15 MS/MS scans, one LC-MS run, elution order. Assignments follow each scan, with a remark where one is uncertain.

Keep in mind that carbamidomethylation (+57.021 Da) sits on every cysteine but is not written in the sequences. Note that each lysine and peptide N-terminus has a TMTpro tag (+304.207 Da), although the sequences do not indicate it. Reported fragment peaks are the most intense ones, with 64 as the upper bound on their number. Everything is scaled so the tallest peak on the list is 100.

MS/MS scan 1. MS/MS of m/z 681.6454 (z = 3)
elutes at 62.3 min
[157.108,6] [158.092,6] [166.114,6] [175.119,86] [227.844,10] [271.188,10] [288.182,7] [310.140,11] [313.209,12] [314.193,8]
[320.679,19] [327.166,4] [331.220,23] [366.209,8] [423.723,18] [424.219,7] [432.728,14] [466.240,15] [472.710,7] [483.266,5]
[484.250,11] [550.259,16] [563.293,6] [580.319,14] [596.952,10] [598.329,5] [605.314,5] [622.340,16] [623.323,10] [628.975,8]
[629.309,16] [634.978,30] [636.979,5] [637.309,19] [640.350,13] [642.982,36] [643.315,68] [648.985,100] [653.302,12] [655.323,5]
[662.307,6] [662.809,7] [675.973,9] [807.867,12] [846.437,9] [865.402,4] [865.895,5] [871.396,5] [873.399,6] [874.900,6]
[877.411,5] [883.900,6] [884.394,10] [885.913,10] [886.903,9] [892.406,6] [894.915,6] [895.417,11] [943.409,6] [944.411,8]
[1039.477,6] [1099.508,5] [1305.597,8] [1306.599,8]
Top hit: NRS[Phospho]SDGGSEEPPDRR
Certainty: 0.55
Could also be: NRSS[Phospho]DGGSEEPPDRR, probability 0.35
Species: Homo sapiens
Observed mass: 2041.914 Da
Ions assigned (top candidate):
y1	175.119
y2	331.220
y2++	166.114
y5	640.350
y5++	320.679
y10	1099.508
y10++	550.259
b2++	288.182
b5	944.411
b5++	472.710
y1-H2O	157.108
y1-NH3	158.092
y2-H2O	313.209
y2-NH3	314.193
y5-H2O	622.340
y5-NH3	623.323
b4-H3PO4++	366.209
b5-H3PO4	846.437
b5-H3PO4++	423.723
b10-H3PO4	1305.597
b10-H3PO4++	653.302
b13-H3PO4++	807.867
b14-H3PO4++	885.913
parent-H3PO4+++	648.985
parent-NH3+++	675.973
PPD internal	310.140
PPDR internal	466.240
b10-H3PO4 13C	1306.599

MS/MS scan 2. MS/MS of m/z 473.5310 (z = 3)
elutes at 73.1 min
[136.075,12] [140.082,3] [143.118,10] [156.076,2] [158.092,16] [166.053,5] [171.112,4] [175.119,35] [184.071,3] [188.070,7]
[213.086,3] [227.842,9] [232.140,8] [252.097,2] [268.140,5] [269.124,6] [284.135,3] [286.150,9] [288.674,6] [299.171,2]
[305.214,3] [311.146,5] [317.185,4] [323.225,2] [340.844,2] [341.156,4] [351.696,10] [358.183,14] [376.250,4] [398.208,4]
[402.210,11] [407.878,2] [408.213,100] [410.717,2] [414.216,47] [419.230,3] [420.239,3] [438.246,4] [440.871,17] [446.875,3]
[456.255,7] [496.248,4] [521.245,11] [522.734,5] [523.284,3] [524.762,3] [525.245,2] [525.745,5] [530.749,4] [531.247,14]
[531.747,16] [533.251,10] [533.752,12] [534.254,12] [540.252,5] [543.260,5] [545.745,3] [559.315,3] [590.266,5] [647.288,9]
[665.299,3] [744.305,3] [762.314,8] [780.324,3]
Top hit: RDGS[Phospho]YGS[Phospho]GR
Certainty: 0.95
Formula: C45[13C]7H86N16[15N]2O24P2
Theoretical neutral mass: 1417.5713 Da
Species: Homo sapiens
Observed mass: 1417.571 Da
Order taken from the database: R1-D2, S4-S7
Ions assigned:
y1	175.119
y2	232.140
b2++	288.674
b3++	317.185
y1-NH3	158.092
y4-H3PO4	358.183
y5-H3PO4	521.245
b2-NH3	559.315
b4-H3PO4++	351.696
parent-H3PO4+++	440.871
imm(Y)	136.075
cleaved tag	305.214

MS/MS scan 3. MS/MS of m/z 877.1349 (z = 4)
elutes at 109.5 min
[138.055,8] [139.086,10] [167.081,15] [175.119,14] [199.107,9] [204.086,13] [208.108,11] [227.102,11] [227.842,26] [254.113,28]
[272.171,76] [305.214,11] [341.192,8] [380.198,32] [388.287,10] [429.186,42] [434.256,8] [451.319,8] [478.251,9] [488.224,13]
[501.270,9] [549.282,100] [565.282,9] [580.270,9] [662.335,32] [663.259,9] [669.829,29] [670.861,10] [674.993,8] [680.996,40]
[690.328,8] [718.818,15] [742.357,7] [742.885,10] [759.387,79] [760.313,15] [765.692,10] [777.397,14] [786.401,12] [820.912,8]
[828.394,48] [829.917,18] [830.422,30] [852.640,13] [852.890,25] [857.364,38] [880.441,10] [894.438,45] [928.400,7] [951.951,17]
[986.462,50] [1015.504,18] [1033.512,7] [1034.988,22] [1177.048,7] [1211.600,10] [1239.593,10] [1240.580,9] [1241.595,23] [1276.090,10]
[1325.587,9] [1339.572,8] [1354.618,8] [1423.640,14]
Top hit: EDPQARPLEGSSSEDS[Phospho]PPEGQAPPSHS[Phospho]PR
Certainty: 0.98
Formula: C133[13C]7H220N40[15N]2O59P2
Theoretical neutral mass: 3504.5157 Da
Species: Homo sapiens
Observed mass: 3504.510 Da
Order taken from the database: P3-R6, P7-E9, G10-S11, P18-Q21, S25-S27
Ions assigned:
y1	175.119
y2	272.171
y5	663.259
y6	760.313
y7	857.364
y7++	429.186
y8	928.400
y12	1339.572
y13++	718.818
b1	434.256
b2	549.282
b6++	501.270
b9++	670.861
b11++	742.885
b12++	786.401
b13++	829.917
b14++	894.438
b15++	951.951
y3-H3PO4	341.192
y4-H3PO4	478.251
y5-H3PO4	565.282
y6-H3PO4	662.335
y7-H3PO4	759.387
y7-H3PO4++	380.198
y8-H3PO4	830.422
y10-H3PO4	1015.504
y12-H3PO4	1241.595
y13-H3PO4++	669.829
b12-H2O++	777.397
b13-H2O++	820.912
b16-H3PO4++	986.462
b17-H3PO4++	1034.988
b21-H3PO4++	1240.580
b22-H3PO4++	1276.090
parent-H3PO4++++	852.640
PE-CO internal	199.107
PE internal	227.102
PPEGQA internal	580.270
cleaved tag	305.214
parent-H3PO4++++ 13C	852.890

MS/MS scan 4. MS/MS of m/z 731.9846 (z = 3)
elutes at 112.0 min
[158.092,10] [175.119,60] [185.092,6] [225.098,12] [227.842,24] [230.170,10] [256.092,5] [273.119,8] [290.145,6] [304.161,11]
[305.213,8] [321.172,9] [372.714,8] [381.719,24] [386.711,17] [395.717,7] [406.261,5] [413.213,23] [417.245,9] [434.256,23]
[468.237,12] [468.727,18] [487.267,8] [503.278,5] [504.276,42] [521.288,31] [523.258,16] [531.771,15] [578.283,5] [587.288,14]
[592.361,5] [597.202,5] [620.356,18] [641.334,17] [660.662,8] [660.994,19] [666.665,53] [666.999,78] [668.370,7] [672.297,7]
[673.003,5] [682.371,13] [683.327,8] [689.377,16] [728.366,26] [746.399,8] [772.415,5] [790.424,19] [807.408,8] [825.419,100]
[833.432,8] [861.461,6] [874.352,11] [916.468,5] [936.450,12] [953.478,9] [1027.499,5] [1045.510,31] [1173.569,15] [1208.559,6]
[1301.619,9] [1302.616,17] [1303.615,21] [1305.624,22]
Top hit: ESVS[Phospho]TAS[Phospho]DQPSHSLER
Certainty: 0.70
Could also be: ESVST[Phospho]AS[Phospho]DQPSHSLER, probability 0.30
Species: Homo sapiens
Observed mass: 2192.932 Da
Ions assigned (top candidate):
y1	175.119
y2	304.161
y3	417.245
y4	504.276
y5	641.334
y5++	321.172
y6	728.366
y7	825.419
y7++	413.213
y8	953.478
b1	434.256
b2	521.288
b3	620.356
y1-NH3	158.092
y7-H2O	807.408
y8-NH3	936.450
y8-H2O++	468.237
y8-NH3++	468.727
y11-H3PO4	1208.559
b2-H2O	503.278
b4-H3PO4	689.377
b5-H3PO4	790.424
b6-H3PO4	861.461
a1	406.261
a3	592.361
PS internal	185.092
SH internal	225.098
cleaved tag	305.213

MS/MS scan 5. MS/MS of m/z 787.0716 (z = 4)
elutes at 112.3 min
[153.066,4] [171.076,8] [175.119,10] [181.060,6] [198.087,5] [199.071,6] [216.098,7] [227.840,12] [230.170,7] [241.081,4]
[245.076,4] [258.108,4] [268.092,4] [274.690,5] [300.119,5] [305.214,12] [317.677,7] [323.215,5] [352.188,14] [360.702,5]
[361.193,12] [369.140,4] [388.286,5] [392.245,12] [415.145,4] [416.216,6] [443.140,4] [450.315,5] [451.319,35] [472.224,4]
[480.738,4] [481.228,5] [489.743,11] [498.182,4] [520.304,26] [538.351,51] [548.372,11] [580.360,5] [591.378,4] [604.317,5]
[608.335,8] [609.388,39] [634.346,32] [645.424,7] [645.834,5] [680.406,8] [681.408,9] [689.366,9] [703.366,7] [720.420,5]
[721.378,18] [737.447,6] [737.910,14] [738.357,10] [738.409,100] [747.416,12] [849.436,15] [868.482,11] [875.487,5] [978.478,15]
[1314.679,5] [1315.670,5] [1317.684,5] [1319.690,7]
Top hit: SQNSQESTADESEDDM[Oxidation]S[Phospho]S[Phospho]QASK
Certainty: 0.10
Could also be: SQNSQESTADES[Phospho]EDDM[Oxidation]S[Phospho]SQASK, probability 0.10; SQNSQES[Phospho]TADES[Phospho]EDDM[Oxidation]SSQASK, probability 0.10; SQNSQEST[Phospho]ADES[Phospho]EDDM[Oxidation]SSQASK, probability 0.10
Observed mass: 3144.257 Da
Ions assigned (top candidate):
y1	451.319
y2	538.351
y3	609.388
y4	737.447
b1	392.245
b2	520.304
b3	634.346
b4	721.378
b5	849.436
b6	978.478
y3-H2O	591.378
y4-NH3	720.420
b4-H2O	703.366
cleaved tag	305.214

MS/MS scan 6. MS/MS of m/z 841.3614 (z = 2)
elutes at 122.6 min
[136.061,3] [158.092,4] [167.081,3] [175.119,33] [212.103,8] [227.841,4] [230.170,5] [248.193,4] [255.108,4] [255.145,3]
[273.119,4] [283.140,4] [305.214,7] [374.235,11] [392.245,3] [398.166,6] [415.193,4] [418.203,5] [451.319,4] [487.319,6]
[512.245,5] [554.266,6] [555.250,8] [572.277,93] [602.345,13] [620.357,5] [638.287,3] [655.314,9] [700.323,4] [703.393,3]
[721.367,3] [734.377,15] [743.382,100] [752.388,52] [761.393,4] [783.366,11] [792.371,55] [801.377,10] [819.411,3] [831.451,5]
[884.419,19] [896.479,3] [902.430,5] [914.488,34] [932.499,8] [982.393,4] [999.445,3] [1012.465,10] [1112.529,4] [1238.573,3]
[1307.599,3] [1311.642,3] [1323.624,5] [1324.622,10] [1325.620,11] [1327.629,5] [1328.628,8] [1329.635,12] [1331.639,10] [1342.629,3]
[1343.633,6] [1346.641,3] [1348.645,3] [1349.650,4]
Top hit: S[Phospho]IDTQT[Phospho]PGGADR
Certainty: 0.99
Formula: C56[13C]7H107N17[15N]2O30P2
Theoretical neutral mass: 1680.7082 Da
Species: Homo sapiens
Observed mass: 1680.708 Da
Order taken from the database: S1-D3, Q5-T6, P7-G8, G9-D11
Ions assigned:
y1	175.119
y4	418.203
y6	572.277
y9	982.393
b3	700.323
b4	801.377
y1-NH3	158.092
y2-NH3	273.119
y6-H2O	554.266
y6-NH3	555.250
y7-H3PO4	655.314
y9-H3PO4	884.419
y10-H3PO4	999.445
y11-H3PO4	1112.529
b2-H3PO4	487.319
b3-H3PO4	602.345
b4-H3PO4	703.393
b4-H2O	783.366
b5-H3PO4	831.451
b6-H3PO4	1012.465
parent-H3PO4++	792.371
PGG internal	212.103
PGGA internal	283.140
PGGAD internal	398.166
cleaved tag	305.214

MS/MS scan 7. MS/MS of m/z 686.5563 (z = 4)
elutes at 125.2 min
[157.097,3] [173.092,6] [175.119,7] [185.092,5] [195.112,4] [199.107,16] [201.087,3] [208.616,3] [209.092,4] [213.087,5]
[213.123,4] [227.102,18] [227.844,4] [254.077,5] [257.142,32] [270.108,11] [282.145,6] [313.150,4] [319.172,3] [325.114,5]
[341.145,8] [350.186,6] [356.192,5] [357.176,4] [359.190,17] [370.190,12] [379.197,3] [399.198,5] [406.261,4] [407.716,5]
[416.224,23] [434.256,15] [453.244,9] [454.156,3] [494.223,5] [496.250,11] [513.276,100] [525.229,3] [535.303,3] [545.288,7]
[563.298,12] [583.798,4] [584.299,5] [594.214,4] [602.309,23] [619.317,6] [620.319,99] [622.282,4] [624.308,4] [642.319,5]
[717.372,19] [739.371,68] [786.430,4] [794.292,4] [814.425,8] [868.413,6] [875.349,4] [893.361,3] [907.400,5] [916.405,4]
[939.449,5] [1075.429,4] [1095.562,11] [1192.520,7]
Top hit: EEGPPPPSPDGAS[Phospho]SDAEPEPPSGR
Certainty: 0.45
Could also be: EEGPPPPSPDGASS[Phospho]DAEPEPPSGR, probability 0.40; EEGPPPPS[Phospho]PDGASSDAEPEPPSGR, probability 0.10
Species: Homo sapiens
Observed mass: 2742.196 Da
Ions assigned (top candidate):
y1	175.119
y3	319.172
y4	416.224
y4++	208.616
y5	513.276
y5++	257.142
y6	642.319
y7	739.371
y7++	370.190
y8	868.413
y9	939.449
b1	434.256
b2	563.298
b3	620.319
b4	717.372
b5	814.425
b8	1095.562
y4-NH3	399.198
y5-NH3	496.250
y6-H2O	624.308
y6-NH3++	313.150
y19-H3PO4++	916.405
b2-H2O	545.288
b3-H2O	602.309
a1	406.261
a2	535.303
a5	786.430
PS-CO internal	157.097
AE-CO internal	173.092
PS internal	185.092
PP internal	195.112
EP-CO internal	199.107
AE internal	201.087
EP-H2O internal	209.092
PD internal	213.087
EP internal	227.102
PDG internal	270.108
PPS internal	282.145
PDGA internal	341.145
PPPS internal	379.197
PPSPD internal	494.223
PSPDGA internal	525.229

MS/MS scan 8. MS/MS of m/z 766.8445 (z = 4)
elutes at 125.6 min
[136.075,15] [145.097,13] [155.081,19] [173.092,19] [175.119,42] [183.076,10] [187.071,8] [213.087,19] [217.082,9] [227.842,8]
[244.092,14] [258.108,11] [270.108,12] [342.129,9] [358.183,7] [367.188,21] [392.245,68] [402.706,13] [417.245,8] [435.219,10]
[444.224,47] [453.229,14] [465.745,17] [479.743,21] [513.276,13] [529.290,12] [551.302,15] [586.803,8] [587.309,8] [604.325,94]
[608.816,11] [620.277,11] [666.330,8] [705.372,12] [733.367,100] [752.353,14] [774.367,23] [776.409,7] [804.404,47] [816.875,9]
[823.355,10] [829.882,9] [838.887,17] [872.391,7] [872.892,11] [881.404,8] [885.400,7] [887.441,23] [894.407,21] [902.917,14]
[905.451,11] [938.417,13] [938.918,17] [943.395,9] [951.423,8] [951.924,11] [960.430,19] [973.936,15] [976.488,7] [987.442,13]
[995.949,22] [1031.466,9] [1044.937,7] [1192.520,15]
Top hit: SPDEATAADQESEDDLSASRTS[Phospho]LER
Certainty: 0.50
Could also be: SPDEATAADQESEDDLSASRT[Phospho]SLER, probability 0.25; SPDEATAADQESEDDLS[Phospho]ASRTSLER, probability 0.15; SPDEATAADQESEDDLSAS[Phospho]RTSLER, probability 0.10
Species: Homo sapiens
Observed mass: 3063.349 Da
Ions assigned (top candidate):
y1	175.119
y3	417.245
y14++	823.355
y18++	1044.937
b1	392.245
b3	604.325
b4	733.367
b5	804.404
b6	905.451
b7	976.488
y5-H3PO4	587.309
y10-H3PO4++	551.302
y11-H3PO4++	608.816
y12-H3PO4++	666.330
y14-H3PO4++	774.367
y15-H3PO4++	838.887
y16-H3PO4++	902.917
y16-NH3++	943.395
y17-H3PO4++	960.430
y18-H3PO4++	995.949
y19-H3PO4++	1031.466
b6-H2O	887.441
a4	705.372
a5	776.409
AT-CO internal	145.097
AT-H2O internal	155.081
AT internal	173.092
AD internal	187.071
PD internal	213.087
ES internal	217.082
DQ internal	244.092
QE internal	258.108
PDE internal	342.129

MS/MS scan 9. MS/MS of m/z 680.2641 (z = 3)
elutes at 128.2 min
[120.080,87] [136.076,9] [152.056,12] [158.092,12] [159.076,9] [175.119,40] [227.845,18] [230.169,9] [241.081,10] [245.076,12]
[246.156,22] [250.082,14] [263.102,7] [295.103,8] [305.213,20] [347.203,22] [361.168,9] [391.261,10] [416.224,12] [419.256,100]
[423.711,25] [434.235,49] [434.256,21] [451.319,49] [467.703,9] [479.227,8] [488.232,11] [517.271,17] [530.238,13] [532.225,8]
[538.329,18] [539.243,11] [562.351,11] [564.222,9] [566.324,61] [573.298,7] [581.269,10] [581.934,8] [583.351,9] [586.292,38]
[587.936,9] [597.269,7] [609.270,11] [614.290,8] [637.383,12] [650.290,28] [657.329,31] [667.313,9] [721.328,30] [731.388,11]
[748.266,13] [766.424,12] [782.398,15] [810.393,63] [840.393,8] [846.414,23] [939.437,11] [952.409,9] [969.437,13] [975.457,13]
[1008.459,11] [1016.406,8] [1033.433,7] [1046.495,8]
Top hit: NFDEES[Phospho]NAS[Phospho]M[Oxidation]STAR
Certainty: 0.95
Formula: C69[13C]7H122N20[15N]2O37P2S
Theoretical neutral mass: 2037.7713 Da
Species: Homo sapiens
Observed mass: 2037.770 Da
Order taken from the database: D3-E4, S6-A8
Ions assigned:
y1	175.119
y2	246.156
y3	347.203
y4	434.235
y5	581.269
y6	748.266
b1	419.256
b2	566.324
b4	810.393
b5	939.437
y1-NH3	158.092
y4-H2O	416.224
y5-CH4SO	517.271
y6-H3PO4	650.290
y7-H3PO4	721.328
y7-H3PO4++	361.168
b6-H3PO4	1008.459
a1	391.261
a2	538.329
a4	782.398
DE internal	245.076
FD internal	263.102
imm(F)	120.080
cleaved tag	305.213

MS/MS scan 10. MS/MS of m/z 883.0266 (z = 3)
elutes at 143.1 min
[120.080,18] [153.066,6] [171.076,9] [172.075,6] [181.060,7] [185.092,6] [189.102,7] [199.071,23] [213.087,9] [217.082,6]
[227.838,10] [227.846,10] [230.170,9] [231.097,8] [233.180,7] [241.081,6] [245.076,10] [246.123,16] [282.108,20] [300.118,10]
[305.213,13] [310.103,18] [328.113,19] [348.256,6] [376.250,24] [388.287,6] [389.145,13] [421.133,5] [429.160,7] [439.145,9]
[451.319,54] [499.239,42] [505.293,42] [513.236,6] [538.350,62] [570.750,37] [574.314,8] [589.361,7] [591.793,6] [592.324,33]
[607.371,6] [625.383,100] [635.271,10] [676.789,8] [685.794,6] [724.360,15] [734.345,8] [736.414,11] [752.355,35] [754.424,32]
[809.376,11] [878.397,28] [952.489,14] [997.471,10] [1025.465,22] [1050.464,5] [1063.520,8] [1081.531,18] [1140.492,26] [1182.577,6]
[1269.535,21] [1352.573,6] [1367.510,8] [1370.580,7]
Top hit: AESCGS[Phospho]FDETES[Phospho]EESSK
Certainty: 0.99
Formula: C89[13C]14H163N21[15N]4O49P2S
Theoretical neutral mass: 2646.0579 Da
Species: Homo sapiens
Observed mass: 2646.058 Da
Order taken from the database: S6-E9, T10-E11, S12-E13
Ions assigned:
y1	451.319
y2	538.350
y3	625.383
y4	754.424
y6	1050.464
b1	376.250
b2	505.293
b3	592.324
b4	752.355
b5	809.376
b9	1367.510
y3-H2O	607.371
y4-H2O	736.414
y6-H3PO4	952.489
y7-H3PO4	1081.531
y8-H3PO4	1182.577
y8-H3PO4++	591.793
b3-H2O	574.314
b4-H2O	734.345
b6-H3PO4	878.397
b7-H3PO4	1025.465
b8-H3PO4	1140.492
b9-H3PO4	1269.535
b10-H3PO4	1370.580
a1	348.256
a4	724.360
ES-H2O internal	199.071
ET-H2O internal	213.087
ES internal	217.082
ET internal	231.097
DE internal	245.076
imm(F)	120.080
cleaved tag	305.213

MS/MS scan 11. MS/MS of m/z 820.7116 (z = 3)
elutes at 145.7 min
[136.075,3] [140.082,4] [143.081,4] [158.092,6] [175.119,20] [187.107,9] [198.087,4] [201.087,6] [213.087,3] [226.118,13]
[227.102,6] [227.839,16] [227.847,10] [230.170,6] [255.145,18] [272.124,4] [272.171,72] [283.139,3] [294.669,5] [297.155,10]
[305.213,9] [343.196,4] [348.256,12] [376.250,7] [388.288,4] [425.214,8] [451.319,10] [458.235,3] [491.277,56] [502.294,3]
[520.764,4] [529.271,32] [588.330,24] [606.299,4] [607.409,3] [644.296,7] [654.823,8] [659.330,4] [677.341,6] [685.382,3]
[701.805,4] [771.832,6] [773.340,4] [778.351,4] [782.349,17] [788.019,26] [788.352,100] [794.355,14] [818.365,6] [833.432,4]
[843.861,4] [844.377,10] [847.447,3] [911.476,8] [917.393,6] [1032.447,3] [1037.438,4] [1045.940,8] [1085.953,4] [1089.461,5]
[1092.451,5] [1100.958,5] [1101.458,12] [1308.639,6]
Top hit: ADPPPEES[Phospho]QAPQAQTAAAEAP
Certainty: 0.90
Formula: C95[13C]7H160N25[15N]2O41P
Theoretical neutral mass: 2459.1178 Da
Species: Homo sapiens
Observed mass: 2459.113 Da
Order taken from the database: P5-E6, E7-E19, A20-P21
Ions assigned:
y2	187.107
b1	376.250
b2	491.277
b3	588.330
b4	685.382
b6	911.476
b10-H3PO4	1308.639
a1	348.256
AAE internal	272.124
QAP internal	297.155
QAPQ internal	425.214
cleaved tag	305.213

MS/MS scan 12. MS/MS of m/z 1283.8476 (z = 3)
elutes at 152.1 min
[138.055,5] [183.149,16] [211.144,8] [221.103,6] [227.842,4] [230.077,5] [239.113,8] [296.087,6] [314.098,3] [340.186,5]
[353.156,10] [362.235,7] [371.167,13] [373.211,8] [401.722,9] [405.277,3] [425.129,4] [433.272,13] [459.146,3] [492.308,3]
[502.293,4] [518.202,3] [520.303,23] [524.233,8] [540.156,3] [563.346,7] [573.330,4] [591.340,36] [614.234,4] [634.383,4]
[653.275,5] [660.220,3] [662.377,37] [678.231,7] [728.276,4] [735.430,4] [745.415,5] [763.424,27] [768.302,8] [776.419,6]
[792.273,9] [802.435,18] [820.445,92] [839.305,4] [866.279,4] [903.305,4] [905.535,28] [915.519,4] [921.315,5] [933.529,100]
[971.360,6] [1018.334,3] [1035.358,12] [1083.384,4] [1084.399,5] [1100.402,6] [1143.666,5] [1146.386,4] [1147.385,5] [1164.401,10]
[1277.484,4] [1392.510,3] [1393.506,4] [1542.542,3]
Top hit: GASAATGIPLES[Phospho]DEDSNDNDNDIENENCM[Oxidation]HTN
Certainty: 0.55
Could also be: GASAATGIPLESDEDS[Phospho]NDNDNDIENENCM[Oxidation]HTN, probability 0.45
Species: Homo sapiens
Observed mass: 3848.521 Da
Ions assigned (top candidate):
y3	371.167
y4	518.202
y5	678.231
y6	792.273
y7	921.315
y8	1035.358
y9	1164.401
y10	1277.484
y11	1392.510
b1	362.235
b2	433.272
b3	520.303
b4	591.340
b5	662.377
b6	763.424
b7	820.445
b8	933.529
b10	1143.666
y3-H2O	353.156
y5-CH4SO	614.234
y5-H2O	660.220
y6-CH4SO	728.276
y7-H2O	903.305
y8-CH4SO	971.360
y8-NH3	1018.334
y9-CH4SO	1100.402
y9-H2O	1146.386
y9-NH3	1147.385
b3-H2O	502.293
b4-H2O	573.330
b6-H2O	745.415
b7-H2O	802.435
b8-H2O	915.519
a2	405.277
a3	492.308
a4	563.346
a5	634.383
a6	735.430
a8	905.535
IP-CO internal	183.149
IP internal	211.144
HT-H2O internal	221.103
ND internal	230.077
HT internal	239.113
PLE internal	340.186
NDND internal	459.146
y11 13C	1393.506

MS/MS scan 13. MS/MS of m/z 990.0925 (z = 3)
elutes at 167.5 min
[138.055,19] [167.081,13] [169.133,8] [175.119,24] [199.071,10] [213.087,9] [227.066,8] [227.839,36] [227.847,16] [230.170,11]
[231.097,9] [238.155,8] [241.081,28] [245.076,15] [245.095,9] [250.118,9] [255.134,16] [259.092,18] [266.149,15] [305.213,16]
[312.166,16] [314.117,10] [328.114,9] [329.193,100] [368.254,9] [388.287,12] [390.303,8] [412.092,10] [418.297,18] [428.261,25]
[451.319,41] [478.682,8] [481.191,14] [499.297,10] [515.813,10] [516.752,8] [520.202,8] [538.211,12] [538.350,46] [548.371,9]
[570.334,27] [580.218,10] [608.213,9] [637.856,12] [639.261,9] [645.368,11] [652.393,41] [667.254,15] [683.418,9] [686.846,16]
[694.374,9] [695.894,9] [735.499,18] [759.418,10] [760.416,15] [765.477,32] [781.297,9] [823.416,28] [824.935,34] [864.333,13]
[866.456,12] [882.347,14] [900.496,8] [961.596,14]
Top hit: IM[Oxidation]EETSGM[Oxidation]EEEEEEES[Phospho]IAAVPGR
Certainty: 0.40
Could also be: IM[Oxidation]EET[Phospho]SGM[Oxidation]EEEEEEESIAAVPGR, probability 0.25; IM[Oxidation]EETS[Phospho]GM[Oxidation]EEEEEEESIAAVPGR, probability 0.25
Species: Homo sapiens
Observed mass: 2967.256 Da
Ions assigned (top candidate):
y1	175.119
y3	329.193
y4	428.261
y5	499.297
y6	570.334
y7	683.418
b1	418.297
b3	694.374
b4	823.416
y3-NH3	312.166
b4-CH4SO	759.418
a1	390.303
cleaved tag	305.213

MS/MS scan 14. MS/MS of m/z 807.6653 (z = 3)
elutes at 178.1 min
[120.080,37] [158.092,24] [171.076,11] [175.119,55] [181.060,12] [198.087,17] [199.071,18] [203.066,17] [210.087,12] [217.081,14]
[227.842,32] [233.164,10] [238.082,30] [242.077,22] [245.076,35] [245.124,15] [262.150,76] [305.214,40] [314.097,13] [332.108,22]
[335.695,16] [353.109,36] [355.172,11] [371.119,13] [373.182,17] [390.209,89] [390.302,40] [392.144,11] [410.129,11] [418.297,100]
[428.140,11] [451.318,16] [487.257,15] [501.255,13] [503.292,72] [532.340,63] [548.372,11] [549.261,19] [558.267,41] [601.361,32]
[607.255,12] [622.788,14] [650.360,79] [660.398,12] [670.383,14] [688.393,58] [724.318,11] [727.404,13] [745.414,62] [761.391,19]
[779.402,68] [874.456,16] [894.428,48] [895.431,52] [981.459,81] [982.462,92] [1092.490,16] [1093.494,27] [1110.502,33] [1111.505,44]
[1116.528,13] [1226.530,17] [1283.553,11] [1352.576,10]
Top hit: INS[Phospho]SGES[Phospho]GDESDEFLQSR
Certainty: 0.60
Could also be: INSS[Phospho]GES[Phospho]GDESDEFLQSR, probability 0.35
Species: Homo sapiens
Observed mass: 2419.974 Da
Ions assigned (top candidate):
y1	175.119
y2	262.150
y3	390.209
y4	503.292
y5	650.360
y6	779.402
y7	894.428
y8	981.459
y9	1110.502
b1	418.297
b2	532.340
y1-NH3	158.092
y2-NH3	245.124
y3-NH3	373.182
y6-H2O	761.391
y9-H2O	1092.490
b3-H3PO4	601.361
b4-H3PO4	688.393
b5-H3PO4	745.414
b6-H3PO4	874.456
a1	390.302
ES-H2O internal	199.071
SD internal	203.066
ES internal	217.081
DE internal	245.076
DES-H2O internal	314.097
DES internal	332.108
DEF internal	392.144
imm(F)	120.080
cleaved tag	305.214
y7 13C	895.431
y8 13C	982.462
y9 13C	1111.505

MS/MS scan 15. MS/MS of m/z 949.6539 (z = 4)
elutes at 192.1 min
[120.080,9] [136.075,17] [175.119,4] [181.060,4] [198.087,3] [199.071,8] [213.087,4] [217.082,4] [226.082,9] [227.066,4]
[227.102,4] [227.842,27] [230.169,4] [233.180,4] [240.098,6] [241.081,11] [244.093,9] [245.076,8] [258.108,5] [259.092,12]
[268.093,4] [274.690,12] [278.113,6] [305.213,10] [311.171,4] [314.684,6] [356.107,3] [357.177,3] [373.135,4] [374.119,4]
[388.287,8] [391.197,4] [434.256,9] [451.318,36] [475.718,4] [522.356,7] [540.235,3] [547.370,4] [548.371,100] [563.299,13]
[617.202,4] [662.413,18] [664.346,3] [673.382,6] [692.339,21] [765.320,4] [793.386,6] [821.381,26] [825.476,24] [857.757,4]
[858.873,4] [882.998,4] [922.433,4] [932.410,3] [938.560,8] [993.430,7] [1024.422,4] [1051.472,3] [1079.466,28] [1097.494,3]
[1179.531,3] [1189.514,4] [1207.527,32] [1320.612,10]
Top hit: EEEEEEQISES[Phospho]ES[Phospho]EDEENEIIYNPK
Certainty: 0.35
Could also be: EEEEEEQIS[Phospho]ES[Phospho]ESEDEENEIIYNPK, probability 0.30; EEEEEEQIS[Phospho]ESES[Phospho]EDEENEIIYNPK, probability 0.30
Species: Homo sapiens
Observed mass: 3794.586 Da
Ions assigned (top candidate):
y1	451.318
y2	548.371
y2++	274.690
y3	662.413
y4	825.476
y5	938.560
b1	434.256
b2	563.299
b3	692.339
b4	821.381
b6	1079.466
b7	1207.527
b8	1320.612
b5-H2O	932.410
b7-H2O	1189.514
a3	664.346
a4	793.386
a6	1051.472
a7	1179.531
SE-H2O internal	199.071
SE internal	217.082
EN-H2O internal	226.082
ED-H2O internal	227.066
EQ-H2O internal	240.098
EE-H2O internal	241.081
EN internal	244.093
ED internal	245.076
EQ internal	258.108
EE internal	259.092
YN internal	278.113
EDE-H2O internal	356.107
NEI internal	357.177
EEN internal	373.135
EDE internal	374.119
IYN internal	391.197
imm(Y)	136.075
cleaved tag	305.213

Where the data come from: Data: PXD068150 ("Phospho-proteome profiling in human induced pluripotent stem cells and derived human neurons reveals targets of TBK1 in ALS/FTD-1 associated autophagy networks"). Sample source (organism): Homo sapiens. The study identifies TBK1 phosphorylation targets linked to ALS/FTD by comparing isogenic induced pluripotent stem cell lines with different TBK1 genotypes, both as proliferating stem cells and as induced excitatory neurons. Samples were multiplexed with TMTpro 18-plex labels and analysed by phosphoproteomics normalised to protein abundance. Recorded for this sample: method: TMTpro 18-plex, Orbitrap HCD MS2. Protease: trypsin. The fragments were produced by HCD.